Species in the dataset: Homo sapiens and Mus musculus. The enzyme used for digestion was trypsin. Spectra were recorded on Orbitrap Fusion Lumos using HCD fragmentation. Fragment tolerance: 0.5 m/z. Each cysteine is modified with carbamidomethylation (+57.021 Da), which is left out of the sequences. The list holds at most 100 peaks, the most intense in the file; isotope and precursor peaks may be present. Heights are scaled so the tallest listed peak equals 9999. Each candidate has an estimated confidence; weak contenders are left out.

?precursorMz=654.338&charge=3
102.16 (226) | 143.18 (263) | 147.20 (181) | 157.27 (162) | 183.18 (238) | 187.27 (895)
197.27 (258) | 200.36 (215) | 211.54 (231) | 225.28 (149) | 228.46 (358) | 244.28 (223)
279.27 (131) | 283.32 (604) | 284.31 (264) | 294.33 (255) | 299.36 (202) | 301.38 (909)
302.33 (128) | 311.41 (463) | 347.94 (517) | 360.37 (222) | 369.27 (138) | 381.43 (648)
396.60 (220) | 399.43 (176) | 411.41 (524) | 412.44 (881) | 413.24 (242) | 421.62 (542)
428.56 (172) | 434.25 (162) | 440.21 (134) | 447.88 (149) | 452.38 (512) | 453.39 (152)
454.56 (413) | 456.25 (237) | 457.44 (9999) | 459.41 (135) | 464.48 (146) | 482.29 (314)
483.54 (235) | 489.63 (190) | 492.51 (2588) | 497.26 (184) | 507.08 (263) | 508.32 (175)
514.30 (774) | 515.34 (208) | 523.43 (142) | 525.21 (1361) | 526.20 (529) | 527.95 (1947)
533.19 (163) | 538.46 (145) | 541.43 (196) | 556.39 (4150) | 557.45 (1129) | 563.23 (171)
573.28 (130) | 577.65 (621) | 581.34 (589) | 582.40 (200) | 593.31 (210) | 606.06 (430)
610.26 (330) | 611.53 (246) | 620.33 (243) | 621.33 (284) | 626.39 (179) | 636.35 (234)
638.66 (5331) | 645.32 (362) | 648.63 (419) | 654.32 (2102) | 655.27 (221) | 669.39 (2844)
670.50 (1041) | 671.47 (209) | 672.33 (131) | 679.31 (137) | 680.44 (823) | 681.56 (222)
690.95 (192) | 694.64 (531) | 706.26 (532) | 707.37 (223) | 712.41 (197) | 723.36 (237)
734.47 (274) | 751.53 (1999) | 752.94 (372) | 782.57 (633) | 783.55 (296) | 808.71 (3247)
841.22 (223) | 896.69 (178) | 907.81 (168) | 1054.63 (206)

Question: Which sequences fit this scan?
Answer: PITSDPTEAAAVGAVEASFK
Assignment confidence: very high, 99%

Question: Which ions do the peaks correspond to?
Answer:
| m/z | ion |
|---|---|
| 808.71 | y8 |
| 492.51 | b10++ |
| 751.53 | y7 |
| 527.95 | b11++ |
| 525.21 | y11++ |
| 680.44 | y6 |
| 514.30 | b5 |
| 581.34 | y5 |
| 452.38 | y4 |
| 734.47 | y7-NH3 |
| 611.53 | b6 |
| 681.56 | y6 M+1 |
| 515.34 | b5 M+1 |
| 1054.63 | b11 |
| 582.40 | y5 M+1 |
| 453.39 | y4 M+1 |

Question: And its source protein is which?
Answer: Pyruvate kinase PKM (Pkm, P52480, Mus musculus), residues 403 to 422.

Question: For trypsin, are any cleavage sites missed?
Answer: No missed cleavages.

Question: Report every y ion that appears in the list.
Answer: y4, y5, y6, y7, y8 and y11.

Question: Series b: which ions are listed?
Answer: b5, b6, b10 and b11.